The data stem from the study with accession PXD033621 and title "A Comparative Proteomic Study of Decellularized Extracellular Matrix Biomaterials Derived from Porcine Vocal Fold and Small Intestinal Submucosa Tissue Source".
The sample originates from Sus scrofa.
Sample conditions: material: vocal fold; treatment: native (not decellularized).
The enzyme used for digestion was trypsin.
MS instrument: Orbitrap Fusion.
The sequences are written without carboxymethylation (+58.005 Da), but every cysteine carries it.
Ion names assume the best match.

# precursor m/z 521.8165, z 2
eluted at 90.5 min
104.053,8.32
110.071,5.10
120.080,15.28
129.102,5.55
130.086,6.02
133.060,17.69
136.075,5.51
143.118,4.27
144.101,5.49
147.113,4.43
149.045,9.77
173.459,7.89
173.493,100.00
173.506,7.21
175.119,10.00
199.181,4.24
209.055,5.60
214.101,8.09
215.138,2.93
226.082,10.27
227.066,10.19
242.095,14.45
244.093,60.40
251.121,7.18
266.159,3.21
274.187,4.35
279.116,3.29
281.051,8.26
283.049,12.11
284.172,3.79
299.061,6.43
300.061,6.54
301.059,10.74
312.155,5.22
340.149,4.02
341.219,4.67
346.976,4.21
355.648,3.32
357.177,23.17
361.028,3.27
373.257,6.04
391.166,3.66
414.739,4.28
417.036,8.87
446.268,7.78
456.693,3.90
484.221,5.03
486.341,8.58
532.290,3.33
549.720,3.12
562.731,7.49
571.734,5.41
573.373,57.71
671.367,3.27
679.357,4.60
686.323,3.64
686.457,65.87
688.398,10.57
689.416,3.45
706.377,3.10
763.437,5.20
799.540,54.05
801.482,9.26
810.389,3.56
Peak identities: 175.119 y1 +R | 274.187 y2 +V | 373.257 y3 +V | 486.341 y4 +L | 573.373 y5 +S | 686.457 y6 +L | 799.540 y7 +L | 244.093 b2 +DQ | 357.177 b3 +L | 226.082 b2-H2O | 227.066 b2-NH3 | 340.149 b3-NH3
Rank 1: DQLLSLVVR (prob. 99%)
Elemental formula: C46H83N13O14 | Precursor mass error: +0.2 ppm | Backbone bonds with an ion: 7 of 8 | Protein: GTPase, IMAP family member 4 (GIMAP4, A0A8D0I2N2) | Protein's organism: Sus scrofa